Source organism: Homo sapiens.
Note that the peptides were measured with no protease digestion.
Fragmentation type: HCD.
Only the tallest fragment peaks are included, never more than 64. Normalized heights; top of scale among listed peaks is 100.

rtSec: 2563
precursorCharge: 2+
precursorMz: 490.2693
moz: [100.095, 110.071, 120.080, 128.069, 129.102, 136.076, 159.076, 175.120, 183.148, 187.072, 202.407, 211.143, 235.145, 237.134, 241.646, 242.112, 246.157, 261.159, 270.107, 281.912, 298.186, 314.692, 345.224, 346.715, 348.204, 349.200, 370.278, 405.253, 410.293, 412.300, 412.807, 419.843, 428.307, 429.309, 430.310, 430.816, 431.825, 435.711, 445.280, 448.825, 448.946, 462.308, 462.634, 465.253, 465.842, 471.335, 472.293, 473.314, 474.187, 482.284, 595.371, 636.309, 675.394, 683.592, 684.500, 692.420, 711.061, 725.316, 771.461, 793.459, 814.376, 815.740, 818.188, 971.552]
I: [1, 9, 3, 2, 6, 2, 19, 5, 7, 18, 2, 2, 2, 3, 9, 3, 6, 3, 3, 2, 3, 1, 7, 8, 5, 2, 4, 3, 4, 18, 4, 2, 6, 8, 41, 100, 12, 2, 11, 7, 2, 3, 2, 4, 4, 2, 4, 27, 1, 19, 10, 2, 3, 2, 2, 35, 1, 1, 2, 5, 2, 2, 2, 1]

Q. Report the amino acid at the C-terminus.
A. R = arginine.

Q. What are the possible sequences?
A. DATPLHVAR, confident

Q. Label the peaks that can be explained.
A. 175.120 y1 | 246.157 y2 | 345.224 y3 | 482.284 y4 | 241.646 y4^2 | 595.371 y5 | 298.186 y5^2 | 692.420 y6 | 346.715 y6^2 | 187.072 b2 | 465.253 y4-NH3 | 675.394 y6-NH3 | 270.107 b3-H2O | 159.076 a2 | 348.204 int PLH | 110.071 immonium H

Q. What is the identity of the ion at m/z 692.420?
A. What appears at m/z 692.420 is y6, namely the last 6 residues (PLHVAR), charge 1+.

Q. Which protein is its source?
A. Coiled-coil domain-containing protein R3HCC1L (R3HCC1L, Q7Z5L2), residues 421 to 429.